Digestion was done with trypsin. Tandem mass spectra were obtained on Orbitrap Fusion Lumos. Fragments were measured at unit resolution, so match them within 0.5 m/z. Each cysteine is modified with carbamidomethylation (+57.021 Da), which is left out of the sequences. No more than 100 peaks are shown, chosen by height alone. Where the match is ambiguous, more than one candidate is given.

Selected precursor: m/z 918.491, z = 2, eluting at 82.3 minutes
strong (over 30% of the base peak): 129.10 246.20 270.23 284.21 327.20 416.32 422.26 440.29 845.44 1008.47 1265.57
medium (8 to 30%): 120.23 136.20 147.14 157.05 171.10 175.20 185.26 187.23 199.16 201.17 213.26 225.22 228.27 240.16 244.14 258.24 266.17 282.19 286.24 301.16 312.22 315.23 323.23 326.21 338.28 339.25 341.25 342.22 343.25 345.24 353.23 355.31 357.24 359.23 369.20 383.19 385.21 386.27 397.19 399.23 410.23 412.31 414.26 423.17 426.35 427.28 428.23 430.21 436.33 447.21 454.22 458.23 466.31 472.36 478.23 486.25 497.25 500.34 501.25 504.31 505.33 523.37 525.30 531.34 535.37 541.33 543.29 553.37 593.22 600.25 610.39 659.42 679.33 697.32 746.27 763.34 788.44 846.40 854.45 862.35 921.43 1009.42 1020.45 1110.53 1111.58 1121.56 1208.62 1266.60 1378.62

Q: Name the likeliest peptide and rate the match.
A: GVLSTIGSIYGEQDAVVK, secure

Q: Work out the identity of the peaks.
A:
  129.10 a2
  136.20 Imm-Y
  147.14 y1
  157.05 b2
  246.20 y2
  270.23 b3
  327.20 y3-H2O
  339.25 b4-H2O
  345.24 y3
  357.24 b4
  399.23 y4-NH3
  416.32 y4
  430.21 a5
  440.29 b5-H2O
  458.23 b5
  531.34 y5
  543.29 a6
  553.37 b6-H2O
  610.39 b7-H2O
  659.42 y6
  697.32 b8-H2O
  788.44 y7
  845.44 y8
  846.40 y8 13C
  1008.47 y9
  1009.42 y9 13C
  1121.56 y10
  1208.62 y11
  1265.57 y12
  1266.60 y12 13C
  1378.62 y13